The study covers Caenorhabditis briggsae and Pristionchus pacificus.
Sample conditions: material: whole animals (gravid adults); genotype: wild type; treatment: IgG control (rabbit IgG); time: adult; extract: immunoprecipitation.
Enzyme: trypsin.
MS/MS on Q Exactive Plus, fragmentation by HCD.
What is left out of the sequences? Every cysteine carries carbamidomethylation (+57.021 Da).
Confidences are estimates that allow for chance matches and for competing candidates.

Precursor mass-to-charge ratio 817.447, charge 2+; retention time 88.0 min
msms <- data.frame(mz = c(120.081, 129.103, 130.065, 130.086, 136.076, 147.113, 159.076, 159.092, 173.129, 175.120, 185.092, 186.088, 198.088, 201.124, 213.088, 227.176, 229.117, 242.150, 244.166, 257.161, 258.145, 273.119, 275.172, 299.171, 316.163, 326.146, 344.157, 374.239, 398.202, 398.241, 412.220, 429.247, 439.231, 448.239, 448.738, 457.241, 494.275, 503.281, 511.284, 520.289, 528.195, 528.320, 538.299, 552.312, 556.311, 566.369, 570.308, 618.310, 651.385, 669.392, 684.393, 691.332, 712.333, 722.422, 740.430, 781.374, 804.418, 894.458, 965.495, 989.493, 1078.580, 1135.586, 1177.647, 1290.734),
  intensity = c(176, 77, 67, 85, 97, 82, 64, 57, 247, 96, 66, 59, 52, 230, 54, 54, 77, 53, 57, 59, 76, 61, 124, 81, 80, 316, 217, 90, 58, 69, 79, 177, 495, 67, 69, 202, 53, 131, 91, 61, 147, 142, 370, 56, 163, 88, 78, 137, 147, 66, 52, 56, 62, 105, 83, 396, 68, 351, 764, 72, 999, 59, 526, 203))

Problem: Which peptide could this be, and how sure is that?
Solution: GTGGALVLAIYDEVQK [near certain]

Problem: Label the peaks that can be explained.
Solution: 129.103 [y1-H2O]; 130.086 [y1-NH3]; 136.076 [imm(Y)]; 147.113 [y1]; 159.076 [b2]; 186.088 [internal GGA]; 198.088 [b3-H2O]; 201.124 [internal EV-CO]; 229.117 [internal EV]; 242.150 [internal GAL]; 257.161 [y2-H2O]; 258.145 [y2-NH3]; 273.119 [b4]; 275.172 [y2]; 299.171 [internal GGAL]; 316.163 [a5]; 326.146 [b5-H2O]; 344.157 [b5]; 374.239 [y3]; 429.247 [a6]; 439.231 [b6-H2O]; 457.241 [b6]; 503.281 [y4]; 538.299 [b7-H2O]; 556.311 [b7]; 618.310 [y5]; 651.385 [b8-H2O]; 669.392 [b8]; 722.422 [b9-H2O]; 740.430 [b9]; 781.374 [y6]; 894.458 [y7]; 965.495 [y8]; 1078.580 [y9]; 1177.647 [y10]; 1290.734 [y11]